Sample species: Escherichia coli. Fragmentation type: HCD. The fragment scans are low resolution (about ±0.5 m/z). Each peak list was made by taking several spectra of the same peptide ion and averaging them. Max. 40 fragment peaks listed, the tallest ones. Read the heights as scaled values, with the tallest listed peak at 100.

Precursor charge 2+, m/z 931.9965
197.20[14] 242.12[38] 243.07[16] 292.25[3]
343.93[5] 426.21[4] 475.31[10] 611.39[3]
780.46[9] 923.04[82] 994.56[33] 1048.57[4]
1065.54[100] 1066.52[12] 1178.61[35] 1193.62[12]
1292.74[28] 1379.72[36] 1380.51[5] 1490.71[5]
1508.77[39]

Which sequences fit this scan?
QLIESNIAEFAATQVTK (99%)

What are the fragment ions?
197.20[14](?) 242.12[38](b2) 243.07[16](?) 292.25[3](?)
343.93[5](?) 426.21[4](?) 475.31[10](y4) 611.39[3](?)
780.46[9](b7-H2O) 923.04[82](prec-H2O 2+) 994.56[33](y9) 1048.57[4](y10-NH3)
1065.54[100](y10) 1066.52[12](y10 13C) 1178.61[35](y11) 1193.62[12](?)
1292.74[28](y12) 1379.72[36](y13) 1380.51[5](?) 1490.71[5](y14-H2O)
1508.77[39](y14)

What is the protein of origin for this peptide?
Exu regulon transcriptional regulator (exuR, P0ACL2), residues 102 to 118.

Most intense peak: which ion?
Identity of m/z 1065.54: y10 - the last 10 residues (AEFAATQVTK), charge 1+.

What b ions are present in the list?
b2.

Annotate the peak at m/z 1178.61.
Peak at m/z 1178.61, assigned y11: the last 11 residues (IAEFAATQVTK), charge 1+.